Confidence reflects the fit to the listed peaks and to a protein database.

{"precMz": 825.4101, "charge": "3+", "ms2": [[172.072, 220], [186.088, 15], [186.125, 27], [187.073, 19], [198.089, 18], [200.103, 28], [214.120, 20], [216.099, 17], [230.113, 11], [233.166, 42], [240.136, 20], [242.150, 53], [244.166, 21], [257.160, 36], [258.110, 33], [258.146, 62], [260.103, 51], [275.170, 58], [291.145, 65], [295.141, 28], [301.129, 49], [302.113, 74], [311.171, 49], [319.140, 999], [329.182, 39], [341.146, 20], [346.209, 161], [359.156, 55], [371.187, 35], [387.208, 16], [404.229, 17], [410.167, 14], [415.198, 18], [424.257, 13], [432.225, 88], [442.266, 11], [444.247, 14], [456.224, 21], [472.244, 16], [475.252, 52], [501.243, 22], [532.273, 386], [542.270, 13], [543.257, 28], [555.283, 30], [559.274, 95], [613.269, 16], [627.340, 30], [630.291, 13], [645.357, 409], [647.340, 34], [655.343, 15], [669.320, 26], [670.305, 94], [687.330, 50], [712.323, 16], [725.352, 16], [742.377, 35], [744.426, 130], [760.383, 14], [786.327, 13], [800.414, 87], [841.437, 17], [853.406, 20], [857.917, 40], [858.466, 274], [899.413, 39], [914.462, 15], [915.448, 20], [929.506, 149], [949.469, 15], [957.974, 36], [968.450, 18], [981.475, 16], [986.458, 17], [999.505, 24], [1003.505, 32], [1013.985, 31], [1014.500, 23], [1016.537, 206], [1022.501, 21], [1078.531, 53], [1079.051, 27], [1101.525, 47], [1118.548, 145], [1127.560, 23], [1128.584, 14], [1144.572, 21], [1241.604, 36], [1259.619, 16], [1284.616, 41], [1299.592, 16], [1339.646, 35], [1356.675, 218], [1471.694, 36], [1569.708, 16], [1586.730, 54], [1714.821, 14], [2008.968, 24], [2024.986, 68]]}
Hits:
1. NGFIQSLKDDPS[Formyl]QSANVLGEAQK [90%]
Modifications: formylation on S12
Elemental formula: C105H168N30O39
Calculated mass: 2473.2085 Da
Error: -0.0 ppm
Protein: Immunoglobulin G-binding protein A (spa, P38507)
Neutral mass: 2473.208 Da
Marked peaks:
275.17,y2 +QK
346.21,y3 +A
475.25,y4 +E
532.27,y5 +G
645.36,y6 +L
744.43,y7 +V
858.47,y8 +N
929.51,y9 +A
1016.54,y10 +S
1259.62,y12 +S[Formyl]Q
1356.68,y13 +P
1471.69,y14 +D
1586.73,y15 +D
1714.82,y16 +K
857.92,y16²⁺
914.46,y17²⁺ +L
957.97,y18²⁺ +S
172.07,b2 +NG
319.14,b3 +F
432.23,b4 +I
1118.55,b10
257.16,y2-H2O
258.15,y2-NH3
329.18,y3-NH3
627.34,y6-H2O
841.44,y8-NH3
999.51,y10-NH3
1127.56,y11-NH3
1241.60,y12-H2O
1339.65,y13-NH3
1569.71,y15-NH3
949.47,y18-NH3²⁺
2024.99,y19-H2O
301.13,b3-H2O
302.11,b3-NH3
415.20,b4-NH3
542.27,b5-H2O
543.26,b5-NH3
630.29,b6-NH3
1101.53,b10-NH3
291.15,a3
404.23,a4
186.09,int(AN)
186.13,int(NV-CO)
187.07,int(GE)
198.09,int(QS-H2O)
200.10,int(AQ)
214.12,int(NV)
216.10,int(QS)
242.15,int(IQ)
258.11,int(GEA)
341.15,int(PS[Formyl]Q)
359.16,int(KDD)
442.27,int(IQSL)
444.25,int(SLKD)
472.24,int(LKDD)

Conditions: Material from Saccharomyces cerevisiae was analysed. Experimental condition: material: cell lysate; extract: GFP-Trap immunoprecipitate. The digesting enzyme was trypsin. The instrument in this experiment was Q Exactive HF. Charge deconvolution was applied to those fragments whose charge was readable.